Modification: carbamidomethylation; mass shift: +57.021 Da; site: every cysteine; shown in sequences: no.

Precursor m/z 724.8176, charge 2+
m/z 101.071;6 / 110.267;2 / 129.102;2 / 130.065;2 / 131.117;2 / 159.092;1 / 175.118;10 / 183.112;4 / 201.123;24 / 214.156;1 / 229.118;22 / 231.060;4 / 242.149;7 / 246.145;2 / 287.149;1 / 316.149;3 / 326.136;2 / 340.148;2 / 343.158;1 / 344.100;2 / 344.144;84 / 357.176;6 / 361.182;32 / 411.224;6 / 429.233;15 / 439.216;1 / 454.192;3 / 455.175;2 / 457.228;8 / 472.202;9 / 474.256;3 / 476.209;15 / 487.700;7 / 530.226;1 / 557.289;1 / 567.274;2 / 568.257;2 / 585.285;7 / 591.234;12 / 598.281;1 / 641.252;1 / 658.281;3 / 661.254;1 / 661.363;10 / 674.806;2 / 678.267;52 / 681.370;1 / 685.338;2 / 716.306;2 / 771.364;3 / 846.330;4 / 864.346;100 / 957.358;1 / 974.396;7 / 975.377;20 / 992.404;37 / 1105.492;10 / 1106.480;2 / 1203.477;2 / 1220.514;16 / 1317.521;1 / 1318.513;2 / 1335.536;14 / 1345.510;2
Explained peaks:
101.071  imm. Q
159.092  imm. W
175.118  y1
201.123  a2
214.156  int. LQ-CO
229.118  b2
231.060  int. DD
242.149  int. LQ
316.149  a3
326.136  b3-H2O
344.144  b3
357.176  int. DLQ
361.182  y3
429.233  a4
439.216  b4-H2O
457.228  b4
472.202  int. DDLQ
476.209  y4
487.700  y8-H2O^2
557.289  a5
567.274  b5-H2O
568.257  b5-NH3
585.285  b5
591.234  y5
678.267  y6
716.306  p-NH3^2
771.364  b6
846.330  y7-H2O
864.346  y7
974.396  y8-H2O
975.377  y8-NH3
992.404  y8
1105.492  y9
1203.477  y10-NH3
1220.514  y10
1317.521  y11-H2O
1318.513  y11-NH3
1335.536  y11
Rank 1: IDDLQWSDDGER
Confidence in the match: confident, 99%
Elemental formula: C60H89N17O25; Theoretical neutral mass: 1447.6216 Da; Share of listed intensity explained: 90%; Backbone bonds with an ion: 10 of 11; Protein match: Anaphase-promoting complex subunit 4 WD40 domain-containing protein (AXG93_4448s1090, A0A176VCS9); Protein positions: 103-114; Taxon: Marchantia polymorpha; Residues whose order the peaks leave open: G10-E11

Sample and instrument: The biological source of the sample is Marchantia polymorpha. Sample details: run type: fraction series; material: thallus with rhizoids; pooled conditions: Tak-1, Tak-2, Mpfer-1, Mpmri-1; extract: strong cation exchange fractionation; fraction: SCX fraction 5. Proteins were digested with trypsin. The measurements used Q Exactive Plus as the mass spectrometer and HCD for fragmentation.